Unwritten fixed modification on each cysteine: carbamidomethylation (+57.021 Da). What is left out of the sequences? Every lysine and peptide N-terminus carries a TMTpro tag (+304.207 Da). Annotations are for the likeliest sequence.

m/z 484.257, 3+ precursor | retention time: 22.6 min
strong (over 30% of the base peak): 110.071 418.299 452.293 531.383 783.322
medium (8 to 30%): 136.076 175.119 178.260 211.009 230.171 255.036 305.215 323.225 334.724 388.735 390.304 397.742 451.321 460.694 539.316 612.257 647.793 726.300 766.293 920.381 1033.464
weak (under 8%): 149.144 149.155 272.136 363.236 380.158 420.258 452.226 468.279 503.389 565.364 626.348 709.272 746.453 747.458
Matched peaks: y1 (175.119) | y3 (452.226) | y4 (612.257) | y5 (726.300) | y6 (783.322) | y7 (920.381) | y7(2+) (460.694) | y8 (1033.464) | b1 (418.299) | b2 (531.383) | b3(2+) (334.724) | b4(2+) (363.236) | b5(2+) (420.258) | y2-NH3 (272.136) | y5-NH3 (709.272) | y6-NH3 (766.293) | a1 (390.304) | a2 (503.389) | imm H (110.071) | imm Y (136.076) | cleaved tag (305.215)
Top candidate: LLHGNCYNR, 0.99
Molecular formula: C56[13C]7H100N18[15N]2O17S | Explained intensity: 73% | Bonds covered: 7 of 8 | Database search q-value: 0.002 | Source protein: Carnitine O-palmitoyltransferase 1, muscle isoform (Cpt1b, Q924X2) | Measured neutral mass: 1449.749 Da | Specificity: one end was not made by the enzyme | Order not fixed by the main ion series: Y7-N8

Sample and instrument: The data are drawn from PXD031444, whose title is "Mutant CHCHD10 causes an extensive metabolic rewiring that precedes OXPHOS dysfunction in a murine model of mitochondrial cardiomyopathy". The sample is from Mus musculus. Recorded for this sample: material: heart. Proteins were cut into peptides with trypsin. Fragment spectra were generated by HCD and measured on Orbitrap Fusion Lumos.